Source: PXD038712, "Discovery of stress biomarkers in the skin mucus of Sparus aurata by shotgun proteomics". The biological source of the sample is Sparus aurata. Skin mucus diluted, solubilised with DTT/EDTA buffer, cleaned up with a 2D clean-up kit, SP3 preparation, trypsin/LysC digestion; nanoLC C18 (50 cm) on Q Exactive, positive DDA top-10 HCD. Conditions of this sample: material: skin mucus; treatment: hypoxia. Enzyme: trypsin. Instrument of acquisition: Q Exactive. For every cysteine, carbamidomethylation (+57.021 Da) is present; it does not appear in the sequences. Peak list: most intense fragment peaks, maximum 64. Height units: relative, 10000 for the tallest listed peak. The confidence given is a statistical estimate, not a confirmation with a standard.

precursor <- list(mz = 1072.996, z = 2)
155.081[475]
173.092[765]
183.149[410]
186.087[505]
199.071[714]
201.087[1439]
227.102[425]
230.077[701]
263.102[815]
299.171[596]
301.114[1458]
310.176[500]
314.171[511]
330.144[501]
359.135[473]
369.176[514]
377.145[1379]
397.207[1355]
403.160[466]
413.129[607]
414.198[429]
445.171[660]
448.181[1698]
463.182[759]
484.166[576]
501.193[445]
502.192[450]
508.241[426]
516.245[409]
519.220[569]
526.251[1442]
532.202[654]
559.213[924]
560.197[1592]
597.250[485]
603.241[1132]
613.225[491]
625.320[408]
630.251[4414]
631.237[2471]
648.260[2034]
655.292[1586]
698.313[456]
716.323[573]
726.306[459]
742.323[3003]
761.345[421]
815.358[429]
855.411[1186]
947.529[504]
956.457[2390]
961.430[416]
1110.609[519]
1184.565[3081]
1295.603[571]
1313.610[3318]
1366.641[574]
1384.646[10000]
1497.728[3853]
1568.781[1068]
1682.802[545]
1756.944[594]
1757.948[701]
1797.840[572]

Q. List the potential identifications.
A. EAFDNAIAELDTLSEESYK, 0.99

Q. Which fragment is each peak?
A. a2+ (173.09); int. NA (186.09); b2+ (201.09); int. DN (230.08); int. FD (263.10); int. NAI (299.17); int. DNA (301.11); y2+ (310.18); int. IAE (314.17); b3-H2O+ (330.14); int. FDN (377.15); y3+ (397.21); int. DNAI (414.20); b4-H2O+ (445.17); int. AFDN (448.18); b4+ (463.18); y4-H2O+ (508.24); y4+ (526.25); b5-H2O+ (559.21); b5-NH3+ (560.20); b6-H2O+ (630.25); b6-NH3+ (631.24); b6+ (648.26); y5+ (655.29); y6+ (742.32); b7+ (761.35); b8-NH3+ (815.36); y7+ (855.41); y8+ (956.46); b9+ (961.43); y10+ (1184.57); y11-H2O+ (1295.60); y11+ (1313.61); y12-H2O+ (1366.64); y12+ (1384.65); y13+ (1497.73); y15+ (1682.80); y16+ (1797.84)